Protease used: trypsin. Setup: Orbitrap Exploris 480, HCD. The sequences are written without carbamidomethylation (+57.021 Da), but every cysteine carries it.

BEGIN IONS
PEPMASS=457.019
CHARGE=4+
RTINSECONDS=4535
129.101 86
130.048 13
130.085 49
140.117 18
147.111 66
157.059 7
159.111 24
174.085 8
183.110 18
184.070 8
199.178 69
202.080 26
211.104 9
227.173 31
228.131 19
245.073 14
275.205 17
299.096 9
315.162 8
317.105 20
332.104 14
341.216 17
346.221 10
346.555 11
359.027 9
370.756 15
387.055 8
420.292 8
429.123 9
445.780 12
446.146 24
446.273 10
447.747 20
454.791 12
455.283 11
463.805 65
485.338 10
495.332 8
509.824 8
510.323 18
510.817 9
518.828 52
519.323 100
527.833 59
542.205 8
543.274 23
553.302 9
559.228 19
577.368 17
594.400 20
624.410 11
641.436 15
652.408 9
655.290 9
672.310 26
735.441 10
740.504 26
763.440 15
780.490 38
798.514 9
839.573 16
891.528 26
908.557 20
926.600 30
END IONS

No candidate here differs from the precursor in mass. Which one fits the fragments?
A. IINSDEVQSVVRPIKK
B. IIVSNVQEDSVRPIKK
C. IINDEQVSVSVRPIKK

Answer: A
Matched b and y ions: 16 for A, 7 for B and 10 for C.

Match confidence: near certain
Fragment assignments: 147.111 y(1), 275.205 y(2), 485.338 y(4), 641.436 y(5), 740.504 y(6), 370.756 y(6)^2, 839.573 y(7), 420.292 y(7)^2, 926.600 y(8), 463.805 y(8)^2, 527.833 y(9)^2, 577.368 y(10)^2, 227.173 b(2), 341.216 b(3), 543.274 b(5), 672.310 b(6), 129.101 y(1)-H2O, 130.085 y(1)-NH3, 624.410 y(5)-NH3, 518.828 y(9)-H2O^2, 519.323 y(9)-NH3^2, 655.290 b(6)-NH3, 199.178 a(2), 174.085 int(NS-CO), 184.070 int(NS-H2O), 202.080 int(NS), 228.131 int(IN), 245.073 int(DE), 299.096 int(NSD-H2O), 315.162 int(INS), 317.105 int(NSD), 332.104 int(SDE), 446.146 int(NSDE), 495.332 int(RPIK)